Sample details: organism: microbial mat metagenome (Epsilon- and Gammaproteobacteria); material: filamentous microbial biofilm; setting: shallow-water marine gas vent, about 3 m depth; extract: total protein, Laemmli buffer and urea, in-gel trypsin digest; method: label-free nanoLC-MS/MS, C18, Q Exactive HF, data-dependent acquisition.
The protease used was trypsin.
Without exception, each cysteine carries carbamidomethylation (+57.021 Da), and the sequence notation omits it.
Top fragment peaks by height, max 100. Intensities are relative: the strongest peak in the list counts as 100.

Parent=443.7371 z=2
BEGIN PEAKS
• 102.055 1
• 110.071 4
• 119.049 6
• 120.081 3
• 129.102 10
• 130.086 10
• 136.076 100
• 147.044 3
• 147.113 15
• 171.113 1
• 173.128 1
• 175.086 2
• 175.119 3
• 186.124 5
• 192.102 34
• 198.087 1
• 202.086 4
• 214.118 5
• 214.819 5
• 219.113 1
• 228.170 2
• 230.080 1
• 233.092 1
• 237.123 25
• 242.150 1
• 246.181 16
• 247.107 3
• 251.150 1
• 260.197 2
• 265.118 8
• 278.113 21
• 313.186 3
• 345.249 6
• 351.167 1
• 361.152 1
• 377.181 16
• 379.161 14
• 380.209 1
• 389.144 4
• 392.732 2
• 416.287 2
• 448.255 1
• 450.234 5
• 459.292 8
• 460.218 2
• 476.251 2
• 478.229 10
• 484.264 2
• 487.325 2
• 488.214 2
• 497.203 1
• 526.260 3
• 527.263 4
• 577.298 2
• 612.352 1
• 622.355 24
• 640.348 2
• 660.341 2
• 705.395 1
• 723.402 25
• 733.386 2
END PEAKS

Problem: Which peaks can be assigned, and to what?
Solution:
y1 +K: 147.113
y2 +V: 246.181
y3 +V: 345.249
y4 +N: 459.292
y5 +Y: 622.355
y6 +T: 723.402
b2 +YT: 265.118
y1-H2O: 129.102
y1-NH3: 130.086
y2-H2O: 228.170
y6-H2O: 705.395
b2-H2O: 247.107
a2: 237.123
internal NV-CO: 186.124
internal NV: 214.118
internal YN: 278.113
internal NVV: 313.186
internal TYN-H2O: 361.152
internal YNV: 377.181
internal TYN: 379.161
internal YNVV: 476.251
internal TYNV: 478.229
immonium Y: 136.076

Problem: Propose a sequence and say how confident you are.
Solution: YTYNVVK (confidence 99%)

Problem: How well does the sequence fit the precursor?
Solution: Theoretical m/z = 443.7371, thus error = 0.0 ppm.

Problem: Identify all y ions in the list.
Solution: y1, y2, y3, y4, y5 and y6.

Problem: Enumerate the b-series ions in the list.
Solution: b2.